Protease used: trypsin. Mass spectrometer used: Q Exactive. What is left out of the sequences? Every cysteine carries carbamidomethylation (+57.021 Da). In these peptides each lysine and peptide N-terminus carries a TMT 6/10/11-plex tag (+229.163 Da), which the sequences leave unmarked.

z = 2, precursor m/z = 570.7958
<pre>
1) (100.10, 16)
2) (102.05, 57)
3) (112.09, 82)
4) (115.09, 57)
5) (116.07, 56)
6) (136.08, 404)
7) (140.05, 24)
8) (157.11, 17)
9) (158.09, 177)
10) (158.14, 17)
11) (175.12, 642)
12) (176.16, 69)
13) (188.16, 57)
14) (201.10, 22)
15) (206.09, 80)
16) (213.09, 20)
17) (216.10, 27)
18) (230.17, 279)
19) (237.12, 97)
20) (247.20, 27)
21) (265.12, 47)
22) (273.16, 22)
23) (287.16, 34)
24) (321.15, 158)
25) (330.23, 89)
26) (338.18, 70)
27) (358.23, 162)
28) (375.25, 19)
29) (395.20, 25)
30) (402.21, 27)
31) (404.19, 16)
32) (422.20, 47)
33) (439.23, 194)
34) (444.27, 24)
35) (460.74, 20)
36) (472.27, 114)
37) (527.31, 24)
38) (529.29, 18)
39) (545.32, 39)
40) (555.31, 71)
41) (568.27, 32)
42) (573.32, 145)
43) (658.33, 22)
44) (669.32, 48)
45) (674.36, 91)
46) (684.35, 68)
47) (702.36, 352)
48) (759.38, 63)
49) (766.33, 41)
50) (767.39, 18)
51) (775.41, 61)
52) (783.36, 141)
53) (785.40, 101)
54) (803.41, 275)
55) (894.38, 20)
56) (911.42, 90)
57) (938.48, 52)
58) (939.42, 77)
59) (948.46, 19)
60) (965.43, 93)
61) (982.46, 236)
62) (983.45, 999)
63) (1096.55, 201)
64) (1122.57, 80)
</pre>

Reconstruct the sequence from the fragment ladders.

Neutral mass 1139.577 Da (precursor m/z 570.7958, 2+).

From a start of water plus a proton (19.018), the y ions read from the C-terminal end:
y1 175.12: +156.10 = R
y2 338.18: +163.06 = Y
y3 439.23: +101.05 = T
y4 568.27: +129.04 = E
y5 669.32: +101.05 = T
y6 783.36: +114.04 = N
Intact peptide (MH+) less the final y ion: 357.22 = Q with the terminal +229.16

The b ions, taken from the N-terminus, build up from a proton (1.007):
b1 358.23: +357.22 = Q with the terminal +229.16
b2 472.27: +114.04 = N
b3 573.32: +101.05 = T
b4 702.36: +129.04 = E
b5 803.41: +101.05 = T
From the end of the b ladder to the whole peptide (MH+, less water): 319.16 = possibly R + Y

The matched peptide reads QNTETYR and has a calculated mass of 1139.577 Da.

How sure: very high, 99%
Explained peaks: 102.05 = immonium E, 112.09 = immonium R-NH3, 136.08 = immonium Y, 157.11 = y1-H2O+, 158.09 = y1-NH3+, 175.12 = y1+, 216.10 = internal NT, 230.17 = whole tag, 237.12 = internal TY-CO, 265.12 = internal TY, 321.15 = y2-NH3+, 330.23 = a1+, 338.18 = y2+, 358.23 = b1+, 422.20 = y3-NH3+, 439.23 = y3+, 444.27 = a2+, 472.27 = b2+, 545.32 = a3+, 555.31 = b3-H2O+, 568.27 = y4+, 573.32 = b3+, 669.32 = y5+, 674.36 = a4+, 684.35 = b4-H2O+, 702.36 = b4+, 766.33 = y6-NH3+, 775.41 = a5+, 783.36 = y6+, 785.40 = b5-H2O+, 803.41 = b5+, 948.46 = b6-H2O+